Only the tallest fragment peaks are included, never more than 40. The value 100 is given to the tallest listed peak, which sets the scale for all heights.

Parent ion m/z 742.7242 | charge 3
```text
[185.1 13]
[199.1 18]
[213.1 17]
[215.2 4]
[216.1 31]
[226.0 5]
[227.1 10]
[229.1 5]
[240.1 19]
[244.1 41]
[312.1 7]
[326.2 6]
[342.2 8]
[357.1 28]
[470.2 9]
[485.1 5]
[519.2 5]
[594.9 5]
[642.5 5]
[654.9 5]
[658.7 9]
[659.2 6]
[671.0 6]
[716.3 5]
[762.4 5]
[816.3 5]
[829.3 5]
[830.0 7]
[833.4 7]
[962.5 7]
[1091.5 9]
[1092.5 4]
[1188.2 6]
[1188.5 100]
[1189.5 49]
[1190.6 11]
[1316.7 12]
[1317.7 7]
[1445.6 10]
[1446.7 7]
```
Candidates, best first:
* (+57.02)-GEILVIVEKPEEQWWSAR, leaning
* GE(+57.02)ILVIVEKPEEQWWSAR, doubtful
Fragment annotation for the leading candidate: 519.2 y4+ | 833.4 y6+ | 962.5 y7+ | 1091.5 y8+ | 1188.5 y9+ | 594.9 y9++ | 1316.7 y10+ | 658.7 y10++ | 1445.6 y11+ | 829.3 y13++ | 244.1 b2+ | 357.1 b3+ | 470.2 b4+ | 229.1 y2-NH3+ | 816.3 y6-NH3+ | 226.0 b2-H2O+ | 227.1 b2-NH3+ | 216.1 a2+ | 1092.5 y8+ 13C | 1189.5 y9+ 13C | 1317.7 y10+ 13C | 1446.7 y11+ 13C

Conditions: Protein cleavage by trypsin. Fragmentation used: HCD. Fragment tolerance: 0.5 m/z.